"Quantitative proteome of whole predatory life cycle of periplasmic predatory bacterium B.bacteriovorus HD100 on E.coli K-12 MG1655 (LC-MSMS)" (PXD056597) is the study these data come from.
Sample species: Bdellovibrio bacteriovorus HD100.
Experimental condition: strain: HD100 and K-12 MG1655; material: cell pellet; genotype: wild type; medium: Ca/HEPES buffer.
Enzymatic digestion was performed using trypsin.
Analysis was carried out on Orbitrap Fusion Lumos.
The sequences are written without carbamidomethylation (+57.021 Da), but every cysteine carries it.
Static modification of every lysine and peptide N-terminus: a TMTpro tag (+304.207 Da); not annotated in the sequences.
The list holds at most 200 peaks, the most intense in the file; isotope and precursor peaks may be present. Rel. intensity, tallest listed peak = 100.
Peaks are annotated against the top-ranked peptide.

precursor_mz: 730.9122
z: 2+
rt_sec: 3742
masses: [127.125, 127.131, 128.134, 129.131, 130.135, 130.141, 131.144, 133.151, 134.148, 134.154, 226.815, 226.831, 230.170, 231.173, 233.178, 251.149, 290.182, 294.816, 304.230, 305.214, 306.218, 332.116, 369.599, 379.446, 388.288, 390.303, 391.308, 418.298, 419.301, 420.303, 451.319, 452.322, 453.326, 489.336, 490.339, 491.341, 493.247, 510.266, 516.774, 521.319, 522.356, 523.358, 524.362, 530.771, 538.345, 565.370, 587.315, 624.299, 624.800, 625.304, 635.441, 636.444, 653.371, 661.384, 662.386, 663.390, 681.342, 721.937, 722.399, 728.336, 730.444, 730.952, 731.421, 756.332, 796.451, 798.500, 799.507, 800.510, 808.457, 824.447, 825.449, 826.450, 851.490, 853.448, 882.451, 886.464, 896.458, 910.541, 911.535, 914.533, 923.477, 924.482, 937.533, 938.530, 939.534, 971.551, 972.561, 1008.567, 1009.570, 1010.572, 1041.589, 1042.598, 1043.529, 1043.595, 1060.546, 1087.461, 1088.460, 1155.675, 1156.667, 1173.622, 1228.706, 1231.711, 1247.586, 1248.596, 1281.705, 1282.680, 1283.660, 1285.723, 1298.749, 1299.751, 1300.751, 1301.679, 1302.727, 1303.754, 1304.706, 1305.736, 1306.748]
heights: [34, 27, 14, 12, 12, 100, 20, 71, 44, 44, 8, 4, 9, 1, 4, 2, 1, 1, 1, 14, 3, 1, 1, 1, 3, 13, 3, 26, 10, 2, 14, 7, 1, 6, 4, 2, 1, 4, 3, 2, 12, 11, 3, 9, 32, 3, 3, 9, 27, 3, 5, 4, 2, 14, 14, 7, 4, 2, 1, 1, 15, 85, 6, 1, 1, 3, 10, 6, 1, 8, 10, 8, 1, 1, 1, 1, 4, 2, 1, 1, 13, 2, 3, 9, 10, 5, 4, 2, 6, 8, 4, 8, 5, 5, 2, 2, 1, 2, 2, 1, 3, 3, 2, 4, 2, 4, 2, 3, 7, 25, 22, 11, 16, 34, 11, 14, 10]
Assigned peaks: 538.345: y4 | 653.371: y5 +D | 896.458: y8 +GGE | 1043.529: y9 +F | 418.298: b1 +I | 565.370: b2 +F | 808.457: b5 +GGE | 923.477: b6 +D | 1060.546: b7 +H | 530.771: b7^2+ | 1173.622: b8 +I | 587.315: b8^2+ | 521.319: y4-NH3 | 390.303: a1 | 722.399: prec-NH3^2+ | 305.214: intact tag | 127.125: reporter ion | 127.131: reporter ion | 128.134: reporter ion | 129.131: reporter ion | 130.135: reporter ion | 130.141: reporter ion | 131.144: reporter ion | 133.151: reporter ion | 134.148: reporter ion | 134.154: reporter ion | 306.218: intact tag iso1 | 391.308: a1 iso1 | 419.301: b1 iso1 | 420.303: b1 iso2 | 924.482: b6 iso1
Likeliest peptide: IFGGEDHIIR
Match confidence: 99%
Modified residues: only the fixed ones
Error: -0.7 ppm
Intensity explained: 47%
Bonds covered: 6 of 9
Source protein: Polyketide cyclase (Bd3652, Q6MHA0)
Protein positions: 156-165
Observed mass: 1459.810 Da
Likely interfering peptide: IAGDYIAK, charge 2, m/z 729.94; its peaks: 451.319: y1 | 489.336: b2 | 522.356: y2 | 635.441: y3 | 661.384: b4 | 798.500: y4 | 824.447: b5 | 937.533: b6 | 1008.567: b7 | 1041.589: y7